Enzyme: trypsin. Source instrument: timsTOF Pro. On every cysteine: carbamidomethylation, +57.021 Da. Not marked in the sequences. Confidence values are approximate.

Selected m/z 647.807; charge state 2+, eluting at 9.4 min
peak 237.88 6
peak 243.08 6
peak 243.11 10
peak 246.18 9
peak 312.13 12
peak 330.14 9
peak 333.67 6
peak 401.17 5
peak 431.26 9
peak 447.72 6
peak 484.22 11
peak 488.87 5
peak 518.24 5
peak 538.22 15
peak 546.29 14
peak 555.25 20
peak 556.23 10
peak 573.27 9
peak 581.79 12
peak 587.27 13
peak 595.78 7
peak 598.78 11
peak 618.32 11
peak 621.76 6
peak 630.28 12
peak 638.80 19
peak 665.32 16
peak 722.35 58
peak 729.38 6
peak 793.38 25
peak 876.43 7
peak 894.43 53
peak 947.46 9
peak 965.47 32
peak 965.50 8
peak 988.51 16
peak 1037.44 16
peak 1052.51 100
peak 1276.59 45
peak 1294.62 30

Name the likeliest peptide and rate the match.
NQSATAGSM(ox)NAVK (confident, 99%)

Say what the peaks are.
m/z 1052.51: y11+
m/z 722.35: y7+
m/z 894.43: y9+
m/z 965.47: y10+
m/z 793.38: y8+
m/z 555.25: b6-H2O+
m/z 638.80: prec-H2O++
m/z 665.32: y6+
m/z 581.79: y12-H2O++
m/z 630.28: b7+
m/z 312.13: b3-H2O+
m/z 484.22: b5-H2O+
m/z 556.23: b6-NH3+
m/z 243.11: b2+
m/z 330.14: b3+
m/z 573.27: b6+
m/z 431.26: y4+
m/z 246.18: y2+
m/z 947.46: y10-H2O+
m/z 876.43: y9-H2O+
m/z 447.72: y9++
m/z 729.38: y8-CH4SO+
m/z 401.17: b4+
m/z 518.24: y11-NH3++

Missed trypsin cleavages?
None present.

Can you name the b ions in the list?
b2, b3, b4, b6 and b7.

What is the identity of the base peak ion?
m/z 1052.51 is labelled y11+, which refers to the last 11 residues (SATAGSMNAVK), charge 1+.